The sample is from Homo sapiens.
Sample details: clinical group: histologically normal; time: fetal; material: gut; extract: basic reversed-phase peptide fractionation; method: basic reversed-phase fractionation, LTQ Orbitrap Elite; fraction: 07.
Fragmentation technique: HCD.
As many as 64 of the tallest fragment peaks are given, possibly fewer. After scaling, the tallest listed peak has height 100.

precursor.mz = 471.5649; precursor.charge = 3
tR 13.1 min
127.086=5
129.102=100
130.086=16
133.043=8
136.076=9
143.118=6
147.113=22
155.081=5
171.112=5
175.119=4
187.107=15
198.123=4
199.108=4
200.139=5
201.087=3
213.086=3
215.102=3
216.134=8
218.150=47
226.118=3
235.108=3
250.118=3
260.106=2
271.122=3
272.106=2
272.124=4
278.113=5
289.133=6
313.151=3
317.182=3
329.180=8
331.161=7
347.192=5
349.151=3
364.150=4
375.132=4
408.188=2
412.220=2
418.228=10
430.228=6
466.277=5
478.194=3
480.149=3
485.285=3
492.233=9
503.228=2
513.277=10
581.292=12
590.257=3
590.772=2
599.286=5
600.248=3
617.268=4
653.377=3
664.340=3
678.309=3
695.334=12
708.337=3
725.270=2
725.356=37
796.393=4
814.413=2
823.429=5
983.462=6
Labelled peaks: 129.102 -> y1-H2O | 130.086 -> y1-NH3 | 133.043 -> Imm-C(cam) | 136.076 -> Imm-Y | 147.113 -> y1 | 187.107 -> internal DV-CO | 198.123 -> b2-H2O | 199.108 -> b2-NH3 | 200.139 -> y2-H2O | 201.087 -> internal AE | 215.102 -> internal DV | 216.134 -> b2 | 218.150 -> y2 | 235.108 -> internal YA | 250.118 -> internal NY-CO | 260.106 -> internal VC[Carbamidomethyl] | 272.124 -> internal AEA | 278.113 -> internal NY | 289.133 -> internal C[Carbamidomethyl]K | 313.151 -> b3-H2O | 329.180 -> y3-H2O | 331.161 -> b3 | 347.192 -> y3 | 349.151 -> internal NYA | 364.150 -> internal YAE | 375.132 -> internal DVC[Carbamidomethyl] | 408.188 -> b7-NH3²⁺ | 412.220 -> y7²⁺ | 418.228 -> y4 | 430.228 -> b4 | 478.194 -> internal NYAE | 492.233 -> y8²⁺ | 503.228 -> internal KDVC[Carbamidomethyl] | 581.292 -> y5 | 590.257 -> b5 | 590.772 -> y10-NH3²⁺ | 599.286 -> y10²⁺ | 678.309 -> y6-NH3 | 695.334 -> y6 | 823.429 -> y7 | 983.462 -> y8
Candidate sequences:
1. SKDVC[Carbamidomethyl]KNYAEAK, 0.99
Molecular formula: C59H97N17O21S
Explained intensity: 76%
Taxon: Homo sapiens
Measured neutral mass: 1411.673 Da
Stretches of unproven order: S1-K2